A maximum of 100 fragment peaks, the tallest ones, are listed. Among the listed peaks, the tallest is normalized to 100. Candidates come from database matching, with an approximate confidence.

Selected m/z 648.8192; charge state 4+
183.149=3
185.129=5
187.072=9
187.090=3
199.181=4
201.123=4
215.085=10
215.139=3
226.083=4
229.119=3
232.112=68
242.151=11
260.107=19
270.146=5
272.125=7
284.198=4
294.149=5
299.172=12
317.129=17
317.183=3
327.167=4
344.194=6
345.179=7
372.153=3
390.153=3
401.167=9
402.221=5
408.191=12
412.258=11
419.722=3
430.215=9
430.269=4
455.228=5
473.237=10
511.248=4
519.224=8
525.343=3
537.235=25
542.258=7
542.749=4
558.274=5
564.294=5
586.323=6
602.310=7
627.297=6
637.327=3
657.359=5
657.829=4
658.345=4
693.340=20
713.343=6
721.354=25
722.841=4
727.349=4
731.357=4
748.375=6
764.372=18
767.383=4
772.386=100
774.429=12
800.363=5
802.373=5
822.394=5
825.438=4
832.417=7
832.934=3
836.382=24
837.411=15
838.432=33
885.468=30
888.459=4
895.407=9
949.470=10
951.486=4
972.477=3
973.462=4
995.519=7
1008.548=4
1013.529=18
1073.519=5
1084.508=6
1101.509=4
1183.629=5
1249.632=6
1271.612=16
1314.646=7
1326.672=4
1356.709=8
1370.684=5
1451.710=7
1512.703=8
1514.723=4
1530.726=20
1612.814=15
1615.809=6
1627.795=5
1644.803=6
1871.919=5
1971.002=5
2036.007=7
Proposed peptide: C(cam)VGIQNEQLVHHDIIDAIENM(ox)K
Chance of being right: 0.99
Other possibilities: none in contention
PTMs: carbamidomethylation on C1 and oxidation on M21 | Formula: C109H178N32O37S2 | Calculated monoisotopic mass: 2591.2472 Da
Peak identities: a2 = 232.11; b2 = 260.11; y2 = 294.15; int GIQ = 299.17; b3 = 317.13; y3-64 = 344.19; int QNE = 372.15; int HHD = 390.15; a4 = 402.22; y3 = 408.19; b4 = 430.22; y4-64 = 473.24; y4-18 = 519.22; y4 = 537.24; b5 = 558.27; y5-64 = 586.32; y6-64 = 657.36; y11^2 = 657.83; y6 = 721.35; y13-17^2 = 767.38; y7-64 = 772.39; b14^2 = 822.39; y14^2 = 832.42; y7 = 836.38; y8-64 = 885.47; y8 = 949.47; y18-17^2 = 1073.52; b19-17^2 = 1084.51; y11 = 1314.65; y12 = 1451.71; b13-18 = 1512.70; b13 = 1530.73; b16 = 1871.92; y17-64 = 1971.00

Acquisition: Species: Enterobacter cloacae. Digestion of the proteins employed trypsin. Note that the instrument was Q Exactive Plus. The peak lists were processed by MaxQuant, which moves fragments of known charge to their 1+ m/z.